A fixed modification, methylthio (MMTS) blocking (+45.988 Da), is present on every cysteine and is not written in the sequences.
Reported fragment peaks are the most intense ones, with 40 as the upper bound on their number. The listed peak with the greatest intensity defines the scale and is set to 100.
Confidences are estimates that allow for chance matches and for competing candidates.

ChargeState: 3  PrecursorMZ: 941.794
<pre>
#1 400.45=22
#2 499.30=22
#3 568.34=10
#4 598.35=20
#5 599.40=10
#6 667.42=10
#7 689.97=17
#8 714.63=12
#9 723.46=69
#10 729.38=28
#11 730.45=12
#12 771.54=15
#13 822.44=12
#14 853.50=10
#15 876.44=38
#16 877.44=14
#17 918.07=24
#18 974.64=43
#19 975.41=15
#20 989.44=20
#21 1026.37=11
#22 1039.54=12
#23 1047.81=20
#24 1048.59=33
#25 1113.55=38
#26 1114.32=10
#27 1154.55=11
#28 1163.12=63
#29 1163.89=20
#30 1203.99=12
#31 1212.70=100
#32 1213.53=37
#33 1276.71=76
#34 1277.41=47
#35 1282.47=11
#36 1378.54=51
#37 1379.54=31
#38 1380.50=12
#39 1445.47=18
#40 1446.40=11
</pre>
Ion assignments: 400.45: y3; 499.30: y4; 598.35: y5; 729.38: y6; 876.44: y7; 989.44: y8; 1378.54: y11; 689.97: y11^2+; 771.54: y12^2+; 822.44: b7; 1026.37: b9; 1154.55: b10; 1282.47: b11; 1445.47: b12; 723.46: b12^2+; 853.50: b14^2+; 918.07: b15^2+; 974.64: b16^2+; 1047.81: b17^2+; 1113.55: b18^2+; 1163.12: b19^2+; 1212.70: b20^2+; 1276.71: b21^2+; 1203.99: b20-NH3^2+ or b20-H2O^2+; 599.40: y5 iso1; 730.45: y6 iso1; 877.44: y7 iso1; 1379.54: y11 iso1; 1446.40: b12 iso1
Matches:
* RPSNFGYGFQQYPYELFMVVQPR - 0.99
Modified residues: none; Formula: C133H187N33O34S; Theoretical neutral mass: 2822.3639 Da; Bond coverage: 13 of 22; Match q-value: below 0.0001; Source protein: Uncharacterized protein (BEMITA_LOCUS9053, A0A9P0F5A9); Location: 150-172; Organism: Bemisia tabaci; Residues the ladder does not order: R1-Y7, G8-F9, P13-Y14, P22-R23

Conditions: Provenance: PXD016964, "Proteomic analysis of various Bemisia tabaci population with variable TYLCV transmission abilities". Taxon: Bemisia tabaci. The sample: material: whole adult insects; medium: cotton seedlings. Peptides were produced with trypsin as the protease. Spectrometer: LTQ Orbitrap Velos. Fragment masses are of low resolution, good to about 0.5 m/z.